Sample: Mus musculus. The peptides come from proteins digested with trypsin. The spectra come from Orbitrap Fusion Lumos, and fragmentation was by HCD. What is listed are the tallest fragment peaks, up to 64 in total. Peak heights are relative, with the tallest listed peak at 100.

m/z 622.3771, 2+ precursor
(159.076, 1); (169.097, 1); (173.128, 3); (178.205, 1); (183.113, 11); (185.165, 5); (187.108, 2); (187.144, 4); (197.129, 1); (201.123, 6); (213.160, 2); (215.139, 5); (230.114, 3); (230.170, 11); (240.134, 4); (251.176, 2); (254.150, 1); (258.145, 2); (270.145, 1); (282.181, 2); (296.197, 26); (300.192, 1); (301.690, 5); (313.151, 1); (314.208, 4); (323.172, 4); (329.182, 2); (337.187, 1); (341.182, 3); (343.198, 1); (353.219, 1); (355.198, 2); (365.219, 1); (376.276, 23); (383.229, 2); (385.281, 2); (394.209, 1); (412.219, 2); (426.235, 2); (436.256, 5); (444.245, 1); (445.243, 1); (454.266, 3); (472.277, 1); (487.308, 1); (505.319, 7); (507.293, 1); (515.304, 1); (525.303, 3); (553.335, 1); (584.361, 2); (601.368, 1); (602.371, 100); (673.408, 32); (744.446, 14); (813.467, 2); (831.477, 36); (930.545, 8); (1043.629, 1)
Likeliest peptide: VTLVSAAPEK[TMT6plex] (confidence 0.99)
Calculated monoisotopic mass: 1242.7386 Da; Matched intensity: 86%; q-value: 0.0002; Protein's organism: Mus musculus; Measured neutral mass: 1242.740 Da
Assignments:
ion	m/z
y1	376.28
y2	505.32
y3	602.37
y4	673.41
y5	744.45
y6	831.48
y7	930.55
y8	1043.63
b2	201.12
b3	314.21
y2-H2O	487.31
y3-H2O	584.36
y6-H2O	813.47
b2-H2O	183.11
b3-H2O	296.20
b6-H2O	553.34
a2	173.13
internal SA	159.08
internal AP	169.10
internal LV-CO	185.17
internal VS	187.11
internal TL-CO	187.14
internal TL-H2O	197.13
internal LV	213.16
internal TL	215.14
internal SAA	230.11
internal AAP	240.13
internal VSA	258.15
internal LVS-H2O	282.18
internal LVS	300.19
internal VSAA	329.18
cleaved tag	230.17